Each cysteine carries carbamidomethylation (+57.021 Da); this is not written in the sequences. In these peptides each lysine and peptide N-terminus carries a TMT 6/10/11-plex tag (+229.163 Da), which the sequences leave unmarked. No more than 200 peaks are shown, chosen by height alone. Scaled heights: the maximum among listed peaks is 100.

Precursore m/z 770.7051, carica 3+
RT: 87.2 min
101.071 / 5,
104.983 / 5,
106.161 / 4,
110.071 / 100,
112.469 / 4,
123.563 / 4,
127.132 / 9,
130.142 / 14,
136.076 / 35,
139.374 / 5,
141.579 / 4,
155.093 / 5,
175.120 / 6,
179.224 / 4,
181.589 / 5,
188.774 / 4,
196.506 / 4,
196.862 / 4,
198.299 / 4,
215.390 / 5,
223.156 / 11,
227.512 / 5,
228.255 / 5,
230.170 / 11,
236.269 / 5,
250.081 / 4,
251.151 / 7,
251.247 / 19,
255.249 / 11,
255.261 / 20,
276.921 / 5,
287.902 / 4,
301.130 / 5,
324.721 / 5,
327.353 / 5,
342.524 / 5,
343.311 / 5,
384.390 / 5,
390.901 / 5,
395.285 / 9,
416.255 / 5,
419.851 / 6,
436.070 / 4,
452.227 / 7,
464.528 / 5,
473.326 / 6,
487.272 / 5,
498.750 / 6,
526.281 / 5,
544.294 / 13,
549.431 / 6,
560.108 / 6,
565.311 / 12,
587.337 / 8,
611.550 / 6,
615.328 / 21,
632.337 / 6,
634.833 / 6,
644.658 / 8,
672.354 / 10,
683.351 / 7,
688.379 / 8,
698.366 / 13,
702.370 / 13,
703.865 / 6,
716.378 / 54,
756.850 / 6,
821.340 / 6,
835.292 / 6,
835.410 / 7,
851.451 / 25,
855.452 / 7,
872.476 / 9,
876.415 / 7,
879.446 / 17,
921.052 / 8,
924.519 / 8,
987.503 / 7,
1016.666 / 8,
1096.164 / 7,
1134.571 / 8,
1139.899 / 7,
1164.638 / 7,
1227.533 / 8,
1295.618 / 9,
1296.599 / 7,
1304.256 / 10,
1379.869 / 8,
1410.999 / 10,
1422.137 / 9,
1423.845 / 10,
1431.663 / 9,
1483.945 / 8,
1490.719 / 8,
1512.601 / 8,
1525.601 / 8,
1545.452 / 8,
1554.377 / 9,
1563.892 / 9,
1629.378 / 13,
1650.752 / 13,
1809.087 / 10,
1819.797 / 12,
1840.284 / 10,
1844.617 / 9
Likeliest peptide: EQGATYHCFDAVHIYNR (99%)
Molecular formula: C99[13C]4H149N28[15N]O30S; Calculated monoisotopic mass: 2309.0850 Da; Precursor error: +3.6 ppm; Share of listed intensity explained: 42%; Cleavages seen: 12 of 16; Observed mass: 2309.093 Da; Residues the ladder does not order: E1-Q2, H7-C8, A11-V12, Y15-N16
Fragment ions:
175.12: y1
452.23: y3
565.31: y4
702.37: y5
872.48: y7
987.50: y8
1134.57: y9
1431.66: y11
487.27: b2
544.29: b3
615.33: b4
716.38: b5
879.45: b6
855.45: y7-NH3
526.28: b3-H2O
698.37: b5-H2O
587.34: a4
851.45: a6
101.07: imm. Q
110.07: imm. H
136.08: imm. Y
230.17: intact tag
127.13: tag reporter
130.14: tag reporter

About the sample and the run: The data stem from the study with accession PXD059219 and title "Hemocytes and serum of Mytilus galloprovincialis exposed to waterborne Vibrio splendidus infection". Sample organism: Mytilus galloprovincialis. Proteins were proteolysed with trypsin. The instrument was LTQ Orbitrap Elite.